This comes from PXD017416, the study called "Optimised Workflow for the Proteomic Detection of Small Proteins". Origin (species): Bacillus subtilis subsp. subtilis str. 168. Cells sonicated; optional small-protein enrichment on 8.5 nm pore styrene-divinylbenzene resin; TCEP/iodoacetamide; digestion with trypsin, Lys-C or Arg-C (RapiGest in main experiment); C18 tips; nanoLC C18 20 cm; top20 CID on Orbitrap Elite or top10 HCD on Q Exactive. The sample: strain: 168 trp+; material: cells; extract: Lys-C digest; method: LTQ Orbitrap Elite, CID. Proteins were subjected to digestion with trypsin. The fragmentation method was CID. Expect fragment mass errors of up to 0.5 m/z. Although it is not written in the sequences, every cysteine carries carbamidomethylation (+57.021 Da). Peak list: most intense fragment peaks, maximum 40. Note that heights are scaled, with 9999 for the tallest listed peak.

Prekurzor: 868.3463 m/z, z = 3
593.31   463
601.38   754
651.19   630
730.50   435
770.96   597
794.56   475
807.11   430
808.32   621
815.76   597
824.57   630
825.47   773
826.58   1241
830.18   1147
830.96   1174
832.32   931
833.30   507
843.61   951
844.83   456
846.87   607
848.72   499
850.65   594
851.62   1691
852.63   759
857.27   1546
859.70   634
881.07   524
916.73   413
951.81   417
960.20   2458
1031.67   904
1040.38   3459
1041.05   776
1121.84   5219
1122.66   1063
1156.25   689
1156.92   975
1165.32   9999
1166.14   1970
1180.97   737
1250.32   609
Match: NCSYCSEDENCNNLLEGYHPK
Assignment confidence: high
Competing matches: -
Modified residues: only the fixed ones
Precursor mass error: +0.5 ppm
Bond coverage: 6 of 20
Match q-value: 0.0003
From protein: Replicative helicase loader DnaI (dnaI, P06567)
Location: 66-86
Protein's organism: Bacillus subtilis
Stretches of unproven order: N1-C2, S6-D8, E9-E16, G17-K21
Peaks accounted for:
601.38: y5
794.56: y13++
825.47: y7-H2O
843.61: y7 or y14-NH3++
960.20: y16++
1040.38: y17++
1121.84: y18++
1165.32: y19++